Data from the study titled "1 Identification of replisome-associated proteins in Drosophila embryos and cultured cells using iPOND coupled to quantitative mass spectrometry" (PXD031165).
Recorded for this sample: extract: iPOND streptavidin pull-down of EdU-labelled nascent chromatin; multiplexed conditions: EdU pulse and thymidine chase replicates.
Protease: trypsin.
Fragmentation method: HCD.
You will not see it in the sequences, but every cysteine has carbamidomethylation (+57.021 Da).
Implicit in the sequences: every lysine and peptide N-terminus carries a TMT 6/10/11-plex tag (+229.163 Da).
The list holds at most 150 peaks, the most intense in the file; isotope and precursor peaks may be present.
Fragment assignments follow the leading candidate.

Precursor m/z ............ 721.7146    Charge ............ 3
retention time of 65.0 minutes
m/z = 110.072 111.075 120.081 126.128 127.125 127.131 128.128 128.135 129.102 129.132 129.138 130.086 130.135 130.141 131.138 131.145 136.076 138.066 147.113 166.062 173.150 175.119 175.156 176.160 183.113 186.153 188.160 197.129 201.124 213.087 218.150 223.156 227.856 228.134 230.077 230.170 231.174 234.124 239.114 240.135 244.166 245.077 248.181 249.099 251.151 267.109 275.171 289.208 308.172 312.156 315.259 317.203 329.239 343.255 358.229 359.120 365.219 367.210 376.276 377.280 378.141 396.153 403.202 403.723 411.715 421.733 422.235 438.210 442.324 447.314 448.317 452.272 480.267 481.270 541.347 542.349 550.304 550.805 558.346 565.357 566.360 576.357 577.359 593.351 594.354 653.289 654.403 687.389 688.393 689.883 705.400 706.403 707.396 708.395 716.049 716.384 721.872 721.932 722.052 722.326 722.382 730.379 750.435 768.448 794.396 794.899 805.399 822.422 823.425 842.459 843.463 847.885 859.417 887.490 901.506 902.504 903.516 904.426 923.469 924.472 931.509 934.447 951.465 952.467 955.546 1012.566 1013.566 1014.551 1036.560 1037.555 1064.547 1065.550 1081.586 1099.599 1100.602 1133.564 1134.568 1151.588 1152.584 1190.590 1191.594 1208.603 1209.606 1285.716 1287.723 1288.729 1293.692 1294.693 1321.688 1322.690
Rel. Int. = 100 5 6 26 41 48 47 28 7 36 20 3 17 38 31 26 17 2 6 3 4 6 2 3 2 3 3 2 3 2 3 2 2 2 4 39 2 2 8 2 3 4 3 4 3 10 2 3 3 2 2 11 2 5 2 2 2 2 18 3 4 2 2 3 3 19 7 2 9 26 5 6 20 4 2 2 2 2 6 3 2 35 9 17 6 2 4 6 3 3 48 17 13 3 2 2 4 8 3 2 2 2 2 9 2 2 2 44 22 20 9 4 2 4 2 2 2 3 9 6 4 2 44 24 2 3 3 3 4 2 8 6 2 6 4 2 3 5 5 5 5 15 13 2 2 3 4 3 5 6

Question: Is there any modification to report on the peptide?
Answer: None to report.

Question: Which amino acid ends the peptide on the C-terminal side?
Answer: That is lysine (K).

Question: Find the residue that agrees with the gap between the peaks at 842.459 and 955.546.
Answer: Between the peaks lies a gap of 113.087, matching leucine or isoleucine (L/I), for which the residue mass is 113.084.

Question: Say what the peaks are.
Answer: 376.28 -> y1 | 447.31 -> y2 | 576.36 -> y3 | 705.40 -> y4 | 842.46 -> y5 | 421.73 -> y5^2 | 955.55 -> y6 | 1012.57 -> y7 | 1099.60 -> y8 | 550.30 -> y8^2 | 317.20 -> b1 | 480.27 -> b2 | 593.35 -> b3 | 707.40 -> b4 | 822.42 -> b5 | 951.47 -> b6 | 1064.55 -> b7 | 1151.59 -> b8 | 1208.60 -> b9 | 1321.69 -> b10 | 794.40 -> b12^2 | 558.35 -> y3-H2O | 687.39 -> y4-H2O | 1081.59 -> y8-H2O | 805.40 -> b5-NH3 | 934.45 -> b6-NH3 | 1133.56 -> b8-H2O | 1190.59 -> b9-H2O | 289.21 -> a1 | 452.27 -> a2 | 565.36 -> a3 | 923.47 -> a6 | 1036.56 -> a7 | 1293.69 -> a10 | 716.05 -> precursor-NH3^3 | 183.11 -> IS-H2O internal | 201.12 -> IS internal | 223.16 -> LH-CO internal | 228.13 -> LN internal | 230.08 -> ND internal | 239.11 -> HE-CO internal | 245.08 -> DE internal | 249.10 -> HE-H2O internal | 251.15 -> LH internal | 267.11 -> HE internal | 308.17 -> GLH internal | 359.12 -> NDE internal | 378.14 -> HEE-H2O internal | 396.15 -> HEE internal | 110.07 -> imm(H) | 136.08 -> imm(Y) | 230.17 -> intact tag | 126.13 -> reporter ion | 127.13 -> reporter ion | 127.13 -> reporter ion | 128.13 -> reporter ion | 128.14 -> reporter ion | 129.13 -> reporter ion | 129.14 -> reporter ion | 130.14 -> reporter ion | 130.14 -> reporter ion | 131.14 -> reporter ion | 131.15 -> reporter ion | 111.08 -> imm(H)+i | 231.17 -> intact tag+i | 377.28 -> y1+i | 422.24 -> y5^2+i | 448.32 -> y2+i | 481.27 -> b2+i | 550.81 -> y8^2+i | 566.36 -> a3+i | 577.36 -> y3+i | 594.35 -> b3+i | 688.39 -> y4-H2O+i | 706.40 -> y4+i | 708.40 -> b4+i | 716.38 -> precursor-NH3^3+i | 794.90 -> b12^2+i | 823.43 -> b5+i | 843.46 -> y5+i | 924.47 -> a6+i | 952.47 -> b6+i | 1013.57 -> y7+i | 1037.56 -> a7+i | 1065.55 -> b7+i | 1100.60 -> y8+i | 1152.58 -> b8+i | 1191.59 -> b9-H2O+i | 1209.61 -> b9+i | 1294.69 -> a10+i | 1322.69 -> b10+i

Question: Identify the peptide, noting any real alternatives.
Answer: SYLNDEISGLHEEAK (almost certain)